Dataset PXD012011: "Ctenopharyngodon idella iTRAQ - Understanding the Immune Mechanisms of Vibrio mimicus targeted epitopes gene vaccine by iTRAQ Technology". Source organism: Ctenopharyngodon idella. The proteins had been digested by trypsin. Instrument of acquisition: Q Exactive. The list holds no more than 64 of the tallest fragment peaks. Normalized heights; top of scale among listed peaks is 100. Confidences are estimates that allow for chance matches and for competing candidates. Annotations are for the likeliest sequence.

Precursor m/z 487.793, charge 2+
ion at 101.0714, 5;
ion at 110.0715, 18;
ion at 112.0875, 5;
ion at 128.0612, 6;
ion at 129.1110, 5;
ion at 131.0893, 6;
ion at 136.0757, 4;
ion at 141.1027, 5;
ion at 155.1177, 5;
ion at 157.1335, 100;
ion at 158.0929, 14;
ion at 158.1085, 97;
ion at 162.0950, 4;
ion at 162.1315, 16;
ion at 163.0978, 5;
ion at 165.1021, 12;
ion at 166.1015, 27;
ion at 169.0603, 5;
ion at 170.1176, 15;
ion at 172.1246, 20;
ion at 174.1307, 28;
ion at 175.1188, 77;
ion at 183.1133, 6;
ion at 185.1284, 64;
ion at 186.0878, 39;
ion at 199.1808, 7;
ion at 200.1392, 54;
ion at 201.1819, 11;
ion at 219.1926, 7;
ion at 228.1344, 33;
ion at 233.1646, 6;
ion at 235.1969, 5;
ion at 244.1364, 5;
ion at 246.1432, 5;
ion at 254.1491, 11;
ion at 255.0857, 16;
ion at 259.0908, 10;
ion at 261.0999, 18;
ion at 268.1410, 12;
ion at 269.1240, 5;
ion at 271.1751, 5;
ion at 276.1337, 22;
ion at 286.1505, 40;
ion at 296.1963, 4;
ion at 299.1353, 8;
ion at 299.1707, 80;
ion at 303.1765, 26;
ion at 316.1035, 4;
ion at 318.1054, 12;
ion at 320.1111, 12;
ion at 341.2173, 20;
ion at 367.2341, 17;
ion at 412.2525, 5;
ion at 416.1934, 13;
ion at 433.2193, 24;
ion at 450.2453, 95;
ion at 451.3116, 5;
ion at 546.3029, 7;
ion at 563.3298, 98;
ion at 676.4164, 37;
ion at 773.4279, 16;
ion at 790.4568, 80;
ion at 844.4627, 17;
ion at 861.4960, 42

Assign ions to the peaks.
101.0714 Imm-Q, 112.0875 Imm-R-NH3, 157.1335 a2, 158.0929 y1-NH3, 175.1188 y1, 185.1284 b2, 186.0878 AN internal, 200.1392 NL-CO internal, 228.1344 NL internal, 271.1751 a3, 276.1337 FQ internal, 286.1505 y2-NH3, 299.1707 b3, 303.1765 y2, 341.2173 NLI internal, 412.2525 b4, 433.2193 y3-NH3, 450.2453 y3, 546.3029 y4-NH3, 563.3298 y4, 676.4164 y5, 773.4279 y6-NH3, 790.4568 y6, 844.4627 y7-NH3, 861.4960 y7

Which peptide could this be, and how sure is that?
* LANLIFQR (near certain, 99%)

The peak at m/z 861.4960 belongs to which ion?
It is y7 at m/z 861.4960: the last 7 residues (ANLIFQR), charge 1+.

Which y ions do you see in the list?
y1, y2, y3, y4, y5, y6 and y7.

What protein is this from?
Platelet glycoprotein 4 (A0A172QFJ6), residues 153 to 160 (shared; other genes: 1).